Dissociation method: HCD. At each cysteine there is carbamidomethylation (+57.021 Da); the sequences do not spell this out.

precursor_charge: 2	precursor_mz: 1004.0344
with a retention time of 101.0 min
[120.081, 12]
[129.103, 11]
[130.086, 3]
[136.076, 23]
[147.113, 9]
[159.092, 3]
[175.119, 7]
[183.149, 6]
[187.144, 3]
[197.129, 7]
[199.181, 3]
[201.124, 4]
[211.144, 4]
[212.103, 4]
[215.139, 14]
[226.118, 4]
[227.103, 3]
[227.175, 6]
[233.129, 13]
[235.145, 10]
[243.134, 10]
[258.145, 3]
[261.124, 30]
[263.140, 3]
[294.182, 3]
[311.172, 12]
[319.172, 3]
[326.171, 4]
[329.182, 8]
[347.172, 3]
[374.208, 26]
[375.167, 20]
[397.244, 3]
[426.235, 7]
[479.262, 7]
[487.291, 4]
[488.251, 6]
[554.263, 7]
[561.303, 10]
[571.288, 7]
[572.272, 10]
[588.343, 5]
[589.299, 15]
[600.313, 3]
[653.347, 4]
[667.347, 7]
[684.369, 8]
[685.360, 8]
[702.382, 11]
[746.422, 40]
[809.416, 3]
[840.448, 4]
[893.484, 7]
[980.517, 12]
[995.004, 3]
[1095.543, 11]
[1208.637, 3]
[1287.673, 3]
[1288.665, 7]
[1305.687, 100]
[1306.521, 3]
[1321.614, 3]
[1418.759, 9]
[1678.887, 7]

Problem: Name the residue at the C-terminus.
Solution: Lysine, i.e. K.

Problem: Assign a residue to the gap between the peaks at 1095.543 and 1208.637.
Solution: The interval measures 113.094 and matches leucine or isoleucine (L/I), residue mass 113.084.

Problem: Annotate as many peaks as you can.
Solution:
y1	147.113
y2	294.182
y4	479.262
y7	746.422
y8	893.484
y9	980.517
y10	1095.543
y11	1208.637
y12	1305.687
y12^2	653.347
y13	1418.759
y15	1678.887
b2	215.139
b3	329.182
b4	426.235
b5	589.299
b6	702.382
y1-H2O	129.103
y1-NH3	130.086
y12-H2O	1287.673
y12-NH3	1288.665
b2-H2O	197.129
b3-H2O	311.172
b5-H2O	571.288
b5-NH3	572.272
b6-H2O	684.369
b6-NH3	685.360
a2	187.144
a5	561.303
LP-CO internal	183.149
LP internal	211.144
NP internal	212.103
PY-CO internal	233.129
PY internal	261.124
PLD internal	326.171
PYL internal	374.208
NPY internal	375.167
YLPL internal	487.291
NPYL internal	488.251
PGINAF internal	600.313
Imm-F	120.081
Imm-Y	136.076

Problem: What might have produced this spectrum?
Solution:
1. LTNPYLPLDSFPGINAFK, near certain

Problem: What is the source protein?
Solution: Flavin-containing monooxygenase 1 (FMO1, Q01740), residues 150 to 167.

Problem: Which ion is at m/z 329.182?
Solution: m/z 329.182 represents b3, namely the first 3 residues (LTN), charge 1+.

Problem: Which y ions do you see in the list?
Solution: y1, y2, y4, y7, y8, y9, y10, y11, y12, y13 and y15.